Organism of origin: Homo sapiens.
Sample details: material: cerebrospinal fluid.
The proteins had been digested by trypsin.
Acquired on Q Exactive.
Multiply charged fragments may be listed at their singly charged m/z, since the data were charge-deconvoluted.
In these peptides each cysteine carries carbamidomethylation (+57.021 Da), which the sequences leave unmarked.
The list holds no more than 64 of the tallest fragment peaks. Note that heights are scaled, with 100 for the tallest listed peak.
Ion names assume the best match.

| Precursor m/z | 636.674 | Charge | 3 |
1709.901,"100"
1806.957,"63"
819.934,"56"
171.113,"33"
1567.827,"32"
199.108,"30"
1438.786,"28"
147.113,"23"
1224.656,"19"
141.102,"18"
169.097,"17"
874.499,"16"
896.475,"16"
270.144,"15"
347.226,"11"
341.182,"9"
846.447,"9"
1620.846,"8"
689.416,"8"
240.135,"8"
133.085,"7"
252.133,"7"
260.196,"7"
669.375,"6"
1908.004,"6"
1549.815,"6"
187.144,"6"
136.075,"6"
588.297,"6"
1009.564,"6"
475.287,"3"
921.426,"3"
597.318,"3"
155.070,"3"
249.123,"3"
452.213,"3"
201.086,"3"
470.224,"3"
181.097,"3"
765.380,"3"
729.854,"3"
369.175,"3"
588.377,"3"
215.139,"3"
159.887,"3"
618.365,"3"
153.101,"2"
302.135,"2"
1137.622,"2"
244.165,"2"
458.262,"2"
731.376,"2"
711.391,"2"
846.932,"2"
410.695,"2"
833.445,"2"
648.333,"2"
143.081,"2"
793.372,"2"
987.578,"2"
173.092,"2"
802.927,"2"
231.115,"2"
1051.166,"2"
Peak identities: -
Top hit: unidentified
Measured neutral mass: 1907.000 Da